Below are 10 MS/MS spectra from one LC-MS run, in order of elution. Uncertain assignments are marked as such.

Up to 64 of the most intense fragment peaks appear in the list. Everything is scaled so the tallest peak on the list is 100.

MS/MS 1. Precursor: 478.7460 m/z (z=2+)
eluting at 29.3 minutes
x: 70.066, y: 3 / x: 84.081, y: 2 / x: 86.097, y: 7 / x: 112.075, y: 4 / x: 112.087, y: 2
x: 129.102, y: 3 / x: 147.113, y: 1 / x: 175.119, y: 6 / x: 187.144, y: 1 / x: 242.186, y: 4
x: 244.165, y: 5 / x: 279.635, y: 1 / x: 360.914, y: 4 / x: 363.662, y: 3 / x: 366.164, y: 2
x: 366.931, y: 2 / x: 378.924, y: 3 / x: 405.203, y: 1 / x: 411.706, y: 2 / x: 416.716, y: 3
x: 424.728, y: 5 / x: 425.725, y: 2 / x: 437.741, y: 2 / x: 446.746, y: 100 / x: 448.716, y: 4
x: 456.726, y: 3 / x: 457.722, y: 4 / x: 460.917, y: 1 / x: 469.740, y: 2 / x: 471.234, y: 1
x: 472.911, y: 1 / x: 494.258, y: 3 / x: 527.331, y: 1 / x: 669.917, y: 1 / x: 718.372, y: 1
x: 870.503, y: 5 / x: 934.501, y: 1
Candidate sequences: no reliable match

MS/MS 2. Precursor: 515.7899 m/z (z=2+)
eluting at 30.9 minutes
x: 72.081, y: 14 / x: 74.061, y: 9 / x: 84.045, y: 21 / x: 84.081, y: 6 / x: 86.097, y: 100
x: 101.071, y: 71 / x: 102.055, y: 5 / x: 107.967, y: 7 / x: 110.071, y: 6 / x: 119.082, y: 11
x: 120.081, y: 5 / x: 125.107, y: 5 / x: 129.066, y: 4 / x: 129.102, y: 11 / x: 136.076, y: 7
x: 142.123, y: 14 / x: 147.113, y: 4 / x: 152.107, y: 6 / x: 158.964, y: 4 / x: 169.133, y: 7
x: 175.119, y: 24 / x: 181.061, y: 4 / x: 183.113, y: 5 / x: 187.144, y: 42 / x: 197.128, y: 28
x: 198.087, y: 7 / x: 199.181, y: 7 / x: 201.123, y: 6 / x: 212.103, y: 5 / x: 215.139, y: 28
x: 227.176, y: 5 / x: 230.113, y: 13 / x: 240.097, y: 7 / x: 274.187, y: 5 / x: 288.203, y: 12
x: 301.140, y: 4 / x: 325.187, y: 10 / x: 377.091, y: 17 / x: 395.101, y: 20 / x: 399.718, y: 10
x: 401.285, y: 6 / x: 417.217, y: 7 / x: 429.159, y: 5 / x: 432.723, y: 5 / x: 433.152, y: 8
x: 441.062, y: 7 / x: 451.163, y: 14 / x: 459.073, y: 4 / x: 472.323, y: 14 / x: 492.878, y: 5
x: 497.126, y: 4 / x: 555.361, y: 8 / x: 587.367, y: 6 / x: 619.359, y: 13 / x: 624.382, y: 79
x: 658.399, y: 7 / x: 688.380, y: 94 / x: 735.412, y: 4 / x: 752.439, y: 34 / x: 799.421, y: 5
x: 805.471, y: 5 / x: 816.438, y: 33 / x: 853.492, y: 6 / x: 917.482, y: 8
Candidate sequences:
* LTQS[-18.0106]M[+15.9949]AIIR - 90%
Modified residues: dehydration on S4 and oxidation on M5
Theoretical neutral mass: 1029.5641 Da
Precursor mass error: +1.1 ppm
Intensity explained: 72%
Protein: Glutathione S-transferase class-mu 26 kDa isozyme (P08515)
Assigned peaks: 74.06: Imm-T; 84.05: Imm-Q-NH3; 86.10: Imm-L/I; 101.07: Imm-Q; 175.12: y1; 187.14: a2; 197.13: b2-H2O; 198.09: internal-QS[-18.0106]; 199.18: internal-II-CO; 212.10: internal-TQ-H2O; 215.14: b2; 227.18: internal-II; 230.11: internal-TQ; 288.20: y2; 325.19: b3-H2O; 399.72: y7-H2O²⁺; 401.29: y3; 472.32: y4; 555.36: y5-CH4SO; 619.36: y5; 624.38: y6-CH4SO; 688.38: y6; 752.44: y7-CH4SO; 816.44: y7; 853.49: y8-CH4SO; 917.48: y8

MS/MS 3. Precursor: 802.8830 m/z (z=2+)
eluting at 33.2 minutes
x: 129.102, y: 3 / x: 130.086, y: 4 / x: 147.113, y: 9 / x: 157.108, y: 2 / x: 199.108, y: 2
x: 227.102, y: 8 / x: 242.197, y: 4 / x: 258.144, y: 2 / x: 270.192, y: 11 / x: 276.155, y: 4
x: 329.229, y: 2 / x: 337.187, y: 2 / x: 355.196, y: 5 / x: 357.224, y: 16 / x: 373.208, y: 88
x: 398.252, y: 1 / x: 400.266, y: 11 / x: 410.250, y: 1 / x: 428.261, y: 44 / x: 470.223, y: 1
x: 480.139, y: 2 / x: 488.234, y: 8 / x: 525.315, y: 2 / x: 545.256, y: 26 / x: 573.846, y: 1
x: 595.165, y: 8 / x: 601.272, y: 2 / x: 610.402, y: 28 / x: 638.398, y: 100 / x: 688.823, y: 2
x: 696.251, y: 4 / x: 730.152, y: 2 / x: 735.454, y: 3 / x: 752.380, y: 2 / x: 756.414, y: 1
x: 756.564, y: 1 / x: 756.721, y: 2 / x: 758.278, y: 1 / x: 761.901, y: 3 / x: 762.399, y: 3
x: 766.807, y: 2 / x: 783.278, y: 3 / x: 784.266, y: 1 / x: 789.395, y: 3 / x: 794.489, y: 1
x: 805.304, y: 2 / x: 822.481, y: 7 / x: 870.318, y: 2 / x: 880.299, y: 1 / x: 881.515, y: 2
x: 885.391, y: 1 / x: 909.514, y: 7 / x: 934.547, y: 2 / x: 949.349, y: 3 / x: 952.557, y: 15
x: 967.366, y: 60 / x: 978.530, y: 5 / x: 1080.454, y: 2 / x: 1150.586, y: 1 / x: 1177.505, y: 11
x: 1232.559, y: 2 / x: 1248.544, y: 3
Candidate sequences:
* RLSAPLPSSC[+47.9847]GDPEK - 40%
Assigned peaks: 129.10: y1-H2O; 130.09: y1-NH3; 147.11: y1; 199.11: internal-PE-CO; 227.10: internal-PE; 242.20: a2; 258.14: y2-H2O; 270.19: b2; 276.16: y2; 329.23: a3; 355.20: y3-H2O; 357.22: b3; 373.21: y3; 400.27: a4; 410.25: b4-H2O; 428.26: b4; 470.22: y4-H2O; 480.14: internal-PSSC[+47.9847]G; 488.23: y4; 525.32: b5; 545.26: y5; 595.17: internal-PSSC[+47.9847]GD; 610.40: a6; 638.40: b6; 696.25: y6; 735.45: b7; 783.28: y7; 794.49: a8; 822.48: b8; 870.32: y8; 881.52: a9; 909.51: b9; 949.35: y9-H2O; 967.37: y9; 1080.45: y10; 1177.51: y11; 1232.56: b12; 1248.54: y12

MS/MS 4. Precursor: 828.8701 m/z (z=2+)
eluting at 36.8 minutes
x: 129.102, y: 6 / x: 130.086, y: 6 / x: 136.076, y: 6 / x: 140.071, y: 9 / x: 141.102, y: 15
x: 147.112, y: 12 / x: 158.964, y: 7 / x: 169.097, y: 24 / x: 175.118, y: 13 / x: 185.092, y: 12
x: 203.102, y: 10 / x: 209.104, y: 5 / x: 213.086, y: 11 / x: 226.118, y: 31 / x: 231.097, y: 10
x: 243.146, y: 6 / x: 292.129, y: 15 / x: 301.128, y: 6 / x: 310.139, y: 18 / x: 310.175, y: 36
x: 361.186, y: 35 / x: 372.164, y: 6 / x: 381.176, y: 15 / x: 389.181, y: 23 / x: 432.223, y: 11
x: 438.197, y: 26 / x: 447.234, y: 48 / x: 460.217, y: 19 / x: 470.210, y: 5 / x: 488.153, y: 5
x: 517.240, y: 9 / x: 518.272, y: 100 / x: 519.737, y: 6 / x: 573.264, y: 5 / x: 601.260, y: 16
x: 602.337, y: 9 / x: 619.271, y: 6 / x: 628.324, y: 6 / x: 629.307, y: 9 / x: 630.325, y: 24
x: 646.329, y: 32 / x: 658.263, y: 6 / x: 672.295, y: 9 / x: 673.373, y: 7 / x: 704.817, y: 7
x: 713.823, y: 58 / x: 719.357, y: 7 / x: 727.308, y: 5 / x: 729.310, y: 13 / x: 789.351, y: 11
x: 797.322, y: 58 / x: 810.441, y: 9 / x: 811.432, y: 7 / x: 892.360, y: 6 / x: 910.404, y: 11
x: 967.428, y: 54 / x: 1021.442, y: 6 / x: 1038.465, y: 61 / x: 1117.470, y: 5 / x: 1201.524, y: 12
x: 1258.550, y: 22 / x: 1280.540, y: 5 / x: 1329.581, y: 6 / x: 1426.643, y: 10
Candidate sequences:
* ETPAGYAGLC[+47.9847]QAHYK - 40%
Assigned peaks: 129.10: y1-H2O; 130.09: y1-NH3; 136.08: Imm-Y; 141.10: internal-PA-CO; 147.11: y1; 169.10: internal-PA; 203.10: a2; 209.10: internal-AH; 213.09: b2-H2O; 226.12: internal-PAG; 231.10: b2; 292.13: internal-AGY; 301.13: internal-HY; 310.14: b3-H2O; 310.18: y2; 372.16: internal-AHY; 381.18: b4-H2O; 389.18: internal-PAGY; 438.20: b5-H2O; 447.23: y3; 460.22: internal-PAGYA; 488.15: internal-C[+47.9847]QAH; 517.24: internal-PAGYAG; 518.27: y4; 519.74: y9²⁺; 619.27: b6; 629.31: y5-NH3; 646.33: y5; 672.30: b7-H2O; 713.82: y13²⁺; 797.32: y6; 910.40: y7; 967.43: y8; 1021.44: y9-NH3; 1038.47: y9; 1201.52: y10; 1258.55: y11; 1329.58: y12; 1426.64: y13

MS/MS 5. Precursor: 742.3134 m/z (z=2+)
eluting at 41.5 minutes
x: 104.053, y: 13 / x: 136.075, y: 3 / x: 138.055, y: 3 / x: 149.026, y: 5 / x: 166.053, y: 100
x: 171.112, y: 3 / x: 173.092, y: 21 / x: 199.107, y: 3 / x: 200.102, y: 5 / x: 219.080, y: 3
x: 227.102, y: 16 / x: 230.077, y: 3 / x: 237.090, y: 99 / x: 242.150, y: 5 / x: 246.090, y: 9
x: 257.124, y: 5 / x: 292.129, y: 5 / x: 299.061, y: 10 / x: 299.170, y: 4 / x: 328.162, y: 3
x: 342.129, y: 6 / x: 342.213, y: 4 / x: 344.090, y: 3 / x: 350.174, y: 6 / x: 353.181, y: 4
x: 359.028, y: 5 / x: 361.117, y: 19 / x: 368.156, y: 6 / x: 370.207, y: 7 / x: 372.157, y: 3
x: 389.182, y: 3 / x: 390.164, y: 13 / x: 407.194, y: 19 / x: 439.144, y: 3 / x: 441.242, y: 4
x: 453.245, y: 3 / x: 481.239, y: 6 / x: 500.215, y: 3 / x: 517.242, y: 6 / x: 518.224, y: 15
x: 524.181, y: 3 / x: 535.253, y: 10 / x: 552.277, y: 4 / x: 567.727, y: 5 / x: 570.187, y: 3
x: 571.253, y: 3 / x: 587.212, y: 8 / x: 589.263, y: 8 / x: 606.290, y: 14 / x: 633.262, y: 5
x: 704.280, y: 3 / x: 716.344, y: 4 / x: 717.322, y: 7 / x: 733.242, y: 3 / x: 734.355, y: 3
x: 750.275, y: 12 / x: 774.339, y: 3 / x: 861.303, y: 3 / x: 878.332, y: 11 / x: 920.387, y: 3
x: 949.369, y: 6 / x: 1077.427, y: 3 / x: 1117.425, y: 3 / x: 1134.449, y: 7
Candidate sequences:
* MNDPEYQAQGLAM[+15.9949] - 99%
Modified residues: oxidation on M13
Theoretical neutral mass: 1482.6119 Da
Precursor mass error: +0.2 ppm
Intensity explained: 84%
Protein: E3 ubiquitin-protein ligase RNF31 (RNF31, Q96EP0)
Assigned peaks: 104.05: Imm-M; 136.08: Imm-Y; 166.05: y1; 171.11: internal-GL; 173.09: y2-CH4SO; 199.11: internal-PE-CO; 200.10: internal-QA; 219.08: y2-H2O; 227.10: internal-PE; 230.08: internal-ND; 237.09: y2; 242.15: internal-GLA; 246.09: b2; 257.12: internal-AQG; 292.13: internal-YQ; 299.17: internal-QGL; 328.16: internal-QAQ; 342.13: internal-DPE; 344.09: b3-NH3; 350.17: y3; 361.12: b3; 370.21: internal-AQGL; 372.16: internal-PEY-H2O; 389.18: y4-H2O; 390.16: internal-PEY; 407.19: y4; 518.22: y5-NH3; 535.25: y5; 570.19: b5-NH3; 587.21: b5; 589.26: y6-NH3; 606.29: y6; 717.32: y7-NH3; 733.24: b6-NH3; 734.36: y7; 750.28: b6; 861.30: b7-NH3; 878.33: b7; 949.37: b8; 1077.43: b9; 1117.43: b10-NH3; 1134.45: b10

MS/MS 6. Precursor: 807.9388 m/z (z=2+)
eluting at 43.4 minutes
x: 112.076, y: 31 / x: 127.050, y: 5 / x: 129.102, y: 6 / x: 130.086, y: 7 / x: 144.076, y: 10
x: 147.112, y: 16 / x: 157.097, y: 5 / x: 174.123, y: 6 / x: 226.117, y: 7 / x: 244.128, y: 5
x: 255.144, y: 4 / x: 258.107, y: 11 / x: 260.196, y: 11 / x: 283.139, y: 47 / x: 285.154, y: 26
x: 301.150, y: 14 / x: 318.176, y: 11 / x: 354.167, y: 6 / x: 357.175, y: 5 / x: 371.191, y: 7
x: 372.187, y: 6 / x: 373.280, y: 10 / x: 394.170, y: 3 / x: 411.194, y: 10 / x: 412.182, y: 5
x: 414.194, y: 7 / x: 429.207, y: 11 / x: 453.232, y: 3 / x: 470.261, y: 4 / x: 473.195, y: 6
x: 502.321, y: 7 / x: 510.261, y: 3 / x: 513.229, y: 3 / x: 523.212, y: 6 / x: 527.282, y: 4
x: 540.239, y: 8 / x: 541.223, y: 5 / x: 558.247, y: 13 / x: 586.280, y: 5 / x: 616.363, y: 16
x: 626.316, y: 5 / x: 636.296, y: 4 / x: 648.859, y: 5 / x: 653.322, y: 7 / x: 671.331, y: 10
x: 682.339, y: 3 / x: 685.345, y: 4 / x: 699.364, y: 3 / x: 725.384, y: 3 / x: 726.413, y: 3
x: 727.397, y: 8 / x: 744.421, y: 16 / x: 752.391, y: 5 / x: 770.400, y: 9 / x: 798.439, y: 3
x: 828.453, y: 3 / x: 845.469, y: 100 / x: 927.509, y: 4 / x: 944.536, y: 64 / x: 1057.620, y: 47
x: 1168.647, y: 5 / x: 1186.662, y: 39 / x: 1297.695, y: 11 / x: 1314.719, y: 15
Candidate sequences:
* KENK[+27.9949]ELTLENQIK - 40%
Assigned peaks: 129.10: y1-H2O; 130.09: y1-NH3; 147.11: y1; 260.20: y2; 357.18: internal-LEN; 372.19: b3; 510.26: b4-H2O; 726.41: y6-H2O; 727.40: y6-NH3; 744.42: y6; 752.39: b6-H2O; 770.40: b6; 845.47: y7

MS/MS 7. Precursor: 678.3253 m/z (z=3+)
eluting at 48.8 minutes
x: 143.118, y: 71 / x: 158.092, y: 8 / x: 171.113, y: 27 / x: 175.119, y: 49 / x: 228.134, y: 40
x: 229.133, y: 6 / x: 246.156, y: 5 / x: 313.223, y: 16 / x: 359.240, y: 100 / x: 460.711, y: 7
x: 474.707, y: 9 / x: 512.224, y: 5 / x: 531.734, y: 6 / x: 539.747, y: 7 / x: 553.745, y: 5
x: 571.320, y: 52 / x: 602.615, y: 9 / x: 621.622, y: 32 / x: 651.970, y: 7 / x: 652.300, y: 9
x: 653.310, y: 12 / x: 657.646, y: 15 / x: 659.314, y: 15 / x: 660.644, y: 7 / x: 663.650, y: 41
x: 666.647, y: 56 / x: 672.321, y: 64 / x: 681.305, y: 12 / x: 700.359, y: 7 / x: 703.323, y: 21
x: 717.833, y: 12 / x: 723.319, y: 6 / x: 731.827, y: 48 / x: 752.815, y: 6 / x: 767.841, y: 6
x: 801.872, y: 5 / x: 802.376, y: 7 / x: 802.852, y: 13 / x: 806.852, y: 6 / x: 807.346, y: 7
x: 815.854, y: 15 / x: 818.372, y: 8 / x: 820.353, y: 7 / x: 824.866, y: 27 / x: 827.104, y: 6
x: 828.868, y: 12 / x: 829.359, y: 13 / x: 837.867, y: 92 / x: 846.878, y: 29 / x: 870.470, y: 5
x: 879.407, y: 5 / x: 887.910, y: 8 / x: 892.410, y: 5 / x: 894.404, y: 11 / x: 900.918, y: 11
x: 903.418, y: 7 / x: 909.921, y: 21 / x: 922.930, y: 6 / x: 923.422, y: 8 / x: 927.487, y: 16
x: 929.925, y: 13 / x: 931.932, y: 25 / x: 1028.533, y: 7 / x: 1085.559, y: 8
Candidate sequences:
* GLGLGTEGPQGTGGLEPDLAR plus a calcium ion in place of two protons (+37.947 Da), site not determined - 90%
Protein: E3 ubiquitin-protein ligase RNF31 (RNF31, Q96EP0)
Assigned peaks: 143.12: a2; 158.09: y1-NH3; 171.11: b2; 175.12: y1; 228.13: b3; 229.13: y2-NH3; 246.16: y2; 359.24: y3; 571.32: y5; 602.62: y18³⁺; 621.62: y19³⁺; 659.31: y20³⁺; 672.32: precursor-H2O³⁺; 700.36: y6; 767.84: y15²⁺; 818.37: y16²⁺; 820.35: b9; 837.87: y17-H2O²⁺; 846.88: y17²⁺; 870.47: y8; 894.40: y18-H2O²⁺; 903.42: y18²⁺; 922.93: y19-H2O²⁺; 923.42: y19-NH3²⁺; 927.49: y9; 931.93: y19²⁺; 1028.53: y10; 1085.56: y11

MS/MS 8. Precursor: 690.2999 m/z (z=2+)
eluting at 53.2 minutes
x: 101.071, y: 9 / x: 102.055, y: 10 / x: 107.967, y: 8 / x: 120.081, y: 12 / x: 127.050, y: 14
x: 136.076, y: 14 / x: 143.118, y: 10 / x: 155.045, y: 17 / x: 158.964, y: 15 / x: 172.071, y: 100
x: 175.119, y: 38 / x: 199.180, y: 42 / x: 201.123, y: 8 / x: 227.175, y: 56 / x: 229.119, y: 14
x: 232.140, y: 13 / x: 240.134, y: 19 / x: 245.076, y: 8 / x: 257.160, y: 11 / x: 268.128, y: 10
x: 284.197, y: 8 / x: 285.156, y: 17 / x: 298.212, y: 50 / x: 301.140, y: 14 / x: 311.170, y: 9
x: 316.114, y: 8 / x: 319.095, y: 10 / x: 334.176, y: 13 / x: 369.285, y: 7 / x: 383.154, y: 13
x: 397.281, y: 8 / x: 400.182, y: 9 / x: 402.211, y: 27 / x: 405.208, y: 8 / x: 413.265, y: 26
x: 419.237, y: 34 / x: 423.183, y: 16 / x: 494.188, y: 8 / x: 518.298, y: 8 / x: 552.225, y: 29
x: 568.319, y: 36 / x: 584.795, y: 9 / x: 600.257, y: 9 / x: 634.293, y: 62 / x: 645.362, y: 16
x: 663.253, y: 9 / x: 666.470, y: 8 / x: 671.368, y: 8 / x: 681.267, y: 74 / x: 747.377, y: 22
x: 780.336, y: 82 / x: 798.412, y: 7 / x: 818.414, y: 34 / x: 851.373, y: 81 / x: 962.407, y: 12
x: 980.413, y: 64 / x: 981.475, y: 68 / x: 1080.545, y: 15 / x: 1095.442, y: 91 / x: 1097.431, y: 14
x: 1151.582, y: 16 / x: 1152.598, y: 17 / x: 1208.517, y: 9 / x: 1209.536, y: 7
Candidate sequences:
* GNLDEAVEEC[+45.9877]VR - 90%
Protein: E3 ubiquitin-protein ligase RNF31 (RNF31, Q96EP0)
Assigned peaks: 102.06: Imm-E; 155.05: b2-NH3; 172.07: b2; 175.12: y1; 201.12: internal-LD-CO; 229.12: internal-LD; 245.08: internal-DE; 257.16: a3; 268.13: b3-NH3; 285.16: b3; 316.11: internal-DEA; 383.15: b4-NH3; 400.18: b4; 423.18: y3; 552.23: y4; 600.26: b6; 663.25: y5-H2O; 681.27: y5; 780.34: y6; 851.37: y7; 962.41: y8-H2O; 980.41: y8; 1095.44: y9; 1208.52: y10

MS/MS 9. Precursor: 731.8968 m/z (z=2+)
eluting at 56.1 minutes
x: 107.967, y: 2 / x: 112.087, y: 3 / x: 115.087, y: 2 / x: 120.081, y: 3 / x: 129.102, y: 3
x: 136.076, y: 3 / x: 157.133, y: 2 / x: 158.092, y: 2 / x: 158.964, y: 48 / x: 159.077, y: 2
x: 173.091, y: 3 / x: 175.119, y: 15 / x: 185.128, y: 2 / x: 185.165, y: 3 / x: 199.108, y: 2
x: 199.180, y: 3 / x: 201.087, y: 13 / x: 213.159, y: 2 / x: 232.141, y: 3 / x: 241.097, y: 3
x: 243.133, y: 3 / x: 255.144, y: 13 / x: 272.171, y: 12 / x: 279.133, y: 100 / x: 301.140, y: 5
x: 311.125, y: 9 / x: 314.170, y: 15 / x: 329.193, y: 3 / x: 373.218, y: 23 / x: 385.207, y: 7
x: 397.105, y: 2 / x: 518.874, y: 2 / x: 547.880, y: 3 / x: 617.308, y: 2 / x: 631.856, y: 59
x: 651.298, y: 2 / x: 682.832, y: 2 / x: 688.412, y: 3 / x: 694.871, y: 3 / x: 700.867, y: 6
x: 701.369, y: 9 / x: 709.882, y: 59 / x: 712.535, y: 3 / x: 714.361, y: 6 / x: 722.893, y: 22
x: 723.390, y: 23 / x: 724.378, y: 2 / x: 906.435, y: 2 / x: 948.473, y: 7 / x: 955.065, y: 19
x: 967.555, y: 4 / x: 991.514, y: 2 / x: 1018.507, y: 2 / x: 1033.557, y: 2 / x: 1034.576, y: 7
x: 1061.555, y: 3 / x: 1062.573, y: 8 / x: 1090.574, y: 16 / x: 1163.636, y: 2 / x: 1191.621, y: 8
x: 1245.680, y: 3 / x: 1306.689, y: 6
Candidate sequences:
* AELALSLLQETPR plus a sodium ion in place of a proton (+21.982 Da), site not determined - 90%
Protein: E3 ubiquitin-protein ligase RNF31 (RNF31, Q96EP0)
Assigned peaks: 112.09: Imm-R-NH3; 157.13: internal-LA-CO; 158.09: y1-NH3; 173.09: a2; 175.12: y1; 185.13: internal-LA; 199.11: internal-TP; 201.09: b2; 243.13: internal-EL; 255.14: y2-NH3; 272.17: y2; 314.17: b3; 373.22: y3; 385.21: b4; 631.86: y11²⁺; 722.89: precursor-H2O²⁺; 723.39: precursor-H2O²⁺ iso1; 948.47: y8-NH3; 1061.56: y9-NH3; 1062.57: a10; 1090.57: b10; 1191.62: b11; 1245.68: y11-NH3

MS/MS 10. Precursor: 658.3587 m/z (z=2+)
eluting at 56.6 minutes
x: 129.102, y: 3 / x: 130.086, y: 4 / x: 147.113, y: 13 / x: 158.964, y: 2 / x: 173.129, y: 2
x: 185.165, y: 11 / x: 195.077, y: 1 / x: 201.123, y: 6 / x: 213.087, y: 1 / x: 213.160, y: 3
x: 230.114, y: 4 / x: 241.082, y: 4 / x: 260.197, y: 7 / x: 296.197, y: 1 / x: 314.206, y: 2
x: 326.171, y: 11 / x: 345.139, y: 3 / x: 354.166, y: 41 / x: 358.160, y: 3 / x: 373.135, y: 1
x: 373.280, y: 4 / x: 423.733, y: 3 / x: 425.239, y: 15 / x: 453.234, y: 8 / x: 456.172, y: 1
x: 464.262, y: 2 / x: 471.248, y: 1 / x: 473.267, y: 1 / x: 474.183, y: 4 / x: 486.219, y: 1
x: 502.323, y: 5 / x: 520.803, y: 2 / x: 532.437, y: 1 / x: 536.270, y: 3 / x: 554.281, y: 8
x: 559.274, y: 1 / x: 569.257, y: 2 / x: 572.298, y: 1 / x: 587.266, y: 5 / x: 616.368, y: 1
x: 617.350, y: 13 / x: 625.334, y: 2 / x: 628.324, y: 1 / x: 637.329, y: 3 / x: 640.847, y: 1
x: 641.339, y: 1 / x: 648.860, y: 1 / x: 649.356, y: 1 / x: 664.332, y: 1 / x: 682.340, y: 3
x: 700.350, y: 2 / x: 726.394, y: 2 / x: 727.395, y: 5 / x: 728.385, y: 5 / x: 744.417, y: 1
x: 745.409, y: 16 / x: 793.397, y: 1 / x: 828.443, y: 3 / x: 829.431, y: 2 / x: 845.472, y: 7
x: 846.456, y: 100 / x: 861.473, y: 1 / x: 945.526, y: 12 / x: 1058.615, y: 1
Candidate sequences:
* QELVTQN[+0.9840]ELLK - 90%
* QELVTQ[+0.9840]NELLK - 10%
Same sequence; the site is what is uncertain.
Modified residues: deamidation on N7
Theoretical neutral mass: 1314.7031 Da
Precursor mass error: -0.2 ppm
Intensity explained: 81%
Protein: TNFAIP3-interacting protein 1 (TNIP1, Q15025)
Assigned peaks, taking the likeliest candidate: 129.10: y1-H2O; 130.09: y1-NH3; 147.11: y1; 173.13: internal-VT-CO; 185.17: internal-LV-CO; 201.12: internal-VT; 213.16: internal-LV; 230.11: a2; 241.08: b2-NH3; 260.20: y2; 296.20: internal-LVT-H2O; 314.21: internal-LVT; 345.14: internal-TQN[+0.9840]; 354.17: b3-NH3; 358.16: internal-N[+0.9840]EL; 373.14: internal-QN[+0.9840]E; 373.28: y3; 423.73: y7²⁺; 453.23: b4-NH3; 464.26: y8-H2O²⁺; 471.25: internal-N[+0.9840]ELL; 473.27: y8²⁺; 474.18: internal-TQN[+0.9840]E; 486.22: internal-QN[+0.9840]EL; 502.32: y4; 520.80: y9-H2O²⁺; 554.28: b5-NH3; 617.35: y5; 649.36: precursor-H2O²⁺; 682.34: b6-NH3; 727.40: y6-H2O; 728.39: y6-NH3; 745.41: y6; 828.44: y7-H2O; 829.43: y7-NH3; 846.46: y7; 945.53: y8; 1058.62: y9

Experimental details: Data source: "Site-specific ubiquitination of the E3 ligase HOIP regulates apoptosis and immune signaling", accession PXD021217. The biological source of the sample is Homo sapiens. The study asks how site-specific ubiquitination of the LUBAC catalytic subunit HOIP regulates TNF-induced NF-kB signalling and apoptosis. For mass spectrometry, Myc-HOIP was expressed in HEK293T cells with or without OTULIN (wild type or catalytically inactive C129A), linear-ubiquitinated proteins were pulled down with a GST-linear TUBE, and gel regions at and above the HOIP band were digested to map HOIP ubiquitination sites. The sample: strain: HEK293T; material: cells; extract: GST-linear TUBE pulldown, in-gel tryptic digest. enzyme=trypsin. The spectra come from Q Exactive, and fragmentation was by HCD.